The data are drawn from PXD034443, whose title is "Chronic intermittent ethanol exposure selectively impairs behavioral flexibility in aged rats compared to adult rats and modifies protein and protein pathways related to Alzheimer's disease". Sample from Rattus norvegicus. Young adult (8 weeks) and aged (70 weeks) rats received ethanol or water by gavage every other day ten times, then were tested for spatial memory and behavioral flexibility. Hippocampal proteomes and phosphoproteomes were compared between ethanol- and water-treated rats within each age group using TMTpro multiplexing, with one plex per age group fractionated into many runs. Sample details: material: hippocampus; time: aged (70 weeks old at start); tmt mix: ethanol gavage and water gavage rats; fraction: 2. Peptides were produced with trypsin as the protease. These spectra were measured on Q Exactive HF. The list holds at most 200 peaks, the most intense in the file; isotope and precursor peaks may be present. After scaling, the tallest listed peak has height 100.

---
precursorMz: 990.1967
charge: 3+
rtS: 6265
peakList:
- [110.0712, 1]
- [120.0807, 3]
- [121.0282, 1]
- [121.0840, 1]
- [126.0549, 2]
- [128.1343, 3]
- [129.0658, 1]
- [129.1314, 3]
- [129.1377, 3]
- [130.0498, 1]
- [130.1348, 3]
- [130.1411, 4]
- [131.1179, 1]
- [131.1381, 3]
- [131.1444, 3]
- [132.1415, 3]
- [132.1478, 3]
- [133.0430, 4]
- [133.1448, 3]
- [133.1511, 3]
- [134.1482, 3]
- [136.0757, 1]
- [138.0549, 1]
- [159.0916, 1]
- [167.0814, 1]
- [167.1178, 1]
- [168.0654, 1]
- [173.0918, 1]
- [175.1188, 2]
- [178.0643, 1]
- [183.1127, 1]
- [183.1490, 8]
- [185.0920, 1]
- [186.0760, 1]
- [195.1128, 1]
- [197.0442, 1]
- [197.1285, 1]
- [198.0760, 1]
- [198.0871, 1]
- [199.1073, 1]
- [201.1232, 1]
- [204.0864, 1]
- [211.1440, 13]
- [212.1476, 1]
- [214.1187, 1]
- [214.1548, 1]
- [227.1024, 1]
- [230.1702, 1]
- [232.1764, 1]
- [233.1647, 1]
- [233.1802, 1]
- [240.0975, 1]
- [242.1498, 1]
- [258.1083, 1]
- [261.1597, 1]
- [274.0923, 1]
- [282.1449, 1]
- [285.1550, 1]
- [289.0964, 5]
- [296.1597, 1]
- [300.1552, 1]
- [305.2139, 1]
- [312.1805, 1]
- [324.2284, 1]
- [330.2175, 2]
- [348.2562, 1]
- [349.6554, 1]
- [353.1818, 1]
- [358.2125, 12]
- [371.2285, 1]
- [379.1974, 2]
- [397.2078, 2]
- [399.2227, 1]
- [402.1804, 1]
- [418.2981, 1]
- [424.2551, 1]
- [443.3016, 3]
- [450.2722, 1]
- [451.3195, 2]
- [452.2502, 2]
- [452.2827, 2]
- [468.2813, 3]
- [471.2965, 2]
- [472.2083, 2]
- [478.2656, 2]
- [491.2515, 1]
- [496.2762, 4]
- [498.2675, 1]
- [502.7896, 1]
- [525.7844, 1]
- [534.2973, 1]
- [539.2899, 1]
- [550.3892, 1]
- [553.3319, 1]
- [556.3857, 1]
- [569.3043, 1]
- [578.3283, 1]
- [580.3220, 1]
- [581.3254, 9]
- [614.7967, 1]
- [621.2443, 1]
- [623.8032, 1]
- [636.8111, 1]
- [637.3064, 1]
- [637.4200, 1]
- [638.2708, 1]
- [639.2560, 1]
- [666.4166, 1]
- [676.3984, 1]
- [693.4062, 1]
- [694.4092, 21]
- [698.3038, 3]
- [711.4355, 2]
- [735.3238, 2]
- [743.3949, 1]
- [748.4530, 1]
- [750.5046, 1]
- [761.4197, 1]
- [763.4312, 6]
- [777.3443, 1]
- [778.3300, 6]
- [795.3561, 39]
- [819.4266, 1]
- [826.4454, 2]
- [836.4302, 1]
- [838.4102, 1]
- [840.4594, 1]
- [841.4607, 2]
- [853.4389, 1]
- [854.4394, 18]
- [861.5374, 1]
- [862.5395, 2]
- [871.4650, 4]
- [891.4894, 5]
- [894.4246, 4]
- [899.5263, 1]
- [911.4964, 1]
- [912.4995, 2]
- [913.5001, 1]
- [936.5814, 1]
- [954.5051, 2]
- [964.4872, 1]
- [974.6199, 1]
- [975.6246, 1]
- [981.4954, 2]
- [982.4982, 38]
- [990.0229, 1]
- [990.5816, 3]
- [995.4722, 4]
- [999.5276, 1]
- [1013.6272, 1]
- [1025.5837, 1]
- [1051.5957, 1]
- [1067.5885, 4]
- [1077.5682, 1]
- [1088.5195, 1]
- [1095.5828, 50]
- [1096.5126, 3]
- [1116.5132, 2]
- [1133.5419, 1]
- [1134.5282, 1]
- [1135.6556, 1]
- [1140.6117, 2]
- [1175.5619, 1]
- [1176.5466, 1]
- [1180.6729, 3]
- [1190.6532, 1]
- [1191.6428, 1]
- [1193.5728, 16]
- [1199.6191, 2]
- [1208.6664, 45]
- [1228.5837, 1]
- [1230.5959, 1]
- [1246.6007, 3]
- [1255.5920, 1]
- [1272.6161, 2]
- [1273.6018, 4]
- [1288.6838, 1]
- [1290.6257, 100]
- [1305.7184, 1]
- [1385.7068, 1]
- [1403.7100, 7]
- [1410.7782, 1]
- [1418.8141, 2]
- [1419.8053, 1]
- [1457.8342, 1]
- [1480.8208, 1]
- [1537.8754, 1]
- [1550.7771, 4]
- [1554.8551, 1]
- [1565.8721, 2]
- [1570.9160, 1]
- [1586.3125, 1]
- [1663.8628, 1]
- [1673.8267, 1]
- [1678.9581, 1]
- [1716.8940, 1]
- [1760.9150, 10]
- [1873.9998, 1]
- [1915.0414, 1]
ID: (tmtpro)-FELC(cam)QLLPLFLPPTTVPPEC(cam)HR
Match probability: 99%
Also possible: none close
Calculated monoisotopic mass: 2967.5675 Da
Precursor mass error: +0.2 ppm
Share of listed intensity explained: 83%
Bonds covered: 20 of 21
Protein match: Neurochondrin (Ncdn, O35095)
Organism: Rattus norvegicus
Precursor neutral mass: 2967.568 Da
Residues whose order the peaks leave open: P18-E19
Fragment annotation: immonium H (110.0712); immonium F (120.0807); immonium F iso1 (121.0840); reporter ion (128.1343); reporter ion (129.1314); reporter ion (129.1377); reporter ion (130.1348); reporter ion (130.1411); reporter ion (131.1381); reporter ion (131.1444); reporter ion (132.1415); reporter ion (132.1478); immonium C(cam) (133.0430); reporter ion (133.1448); reporter ion (133.1511); reporter ion (134.1482); PP-CO internal (167.1178); y1 (175.1188); TV-H2O internal (183.1127); LP-CO internal (183.1490); PP internal (195.1128); VP internal (197.1285); PT internal (199.1073); TV internal (201.1232); LP internal (211.1440); LP internal iso1 (212.1476); QL-CO internal (214.1548); PE internal (227.1024); LF-CO internal (233.1647); QL internal (242.1498); LF internal (261.1597); PTT-H2O internal (282.1449); C(cam)Q internal (289.0964); PPT internal (296.1597); PTT internal (300.1552); intact tag (305.2139); y2 (312.1805); LLP internal (324.2284); y5^2+ (349.6554); PLF internal (358.2125); PPTT internal (397.2078); PTTV internal (399.2227); LC(cam)Q internal (402.1804); b1 (452.2827); LPLF internal (471.2965); y3 (472.2083); PPTTV internal (496.2762); a2 (553.3319); b2 (581.3254); PPEC(cam)H internal (621.2443); y11-H2O^2+ (636.8111); a3 (666.4166); b3-H2O (676.3984); b3 (694.4092); y5 (698.3038); y6-H2O (777.3443); y6-NH3 (778.3300); y6 (795.3561); a4 (826.4454); b4-H2O (836.4302); b4 (854.4394); y7 (894.4246); a5 (954.5051); b5-H2O (964.4872); b5 (982.4982); y8 (995.4722); a6 (1067.5885); b6-H2O (1077.5682); b6 (1095.5828); y9 (1096.5126); y10-H2O (1175.5619); y10-NH3 (1176.5466); a7 (1180.6729); b7-H2O (1190.6532); b7-NH3 (1191.6428); y10 (1193.5728); b7 (1208.6664); y11-H2O (1272.6161); y11-NH3 (1273.6018); b8-NH3 (1288.6838); y11 (1290.6257); b8 (1305.7184); y12-H2O (1385.7068); y12 (1403.7100); b9 (1418.8141); b9 iso1 (1419.8053); a10 (1537.8754); y13 (1550.7771); b10 (1565.8721); y14 (1663.8628); b11 (1678.9581); y15 (1760.9150); y16 (1873.9998)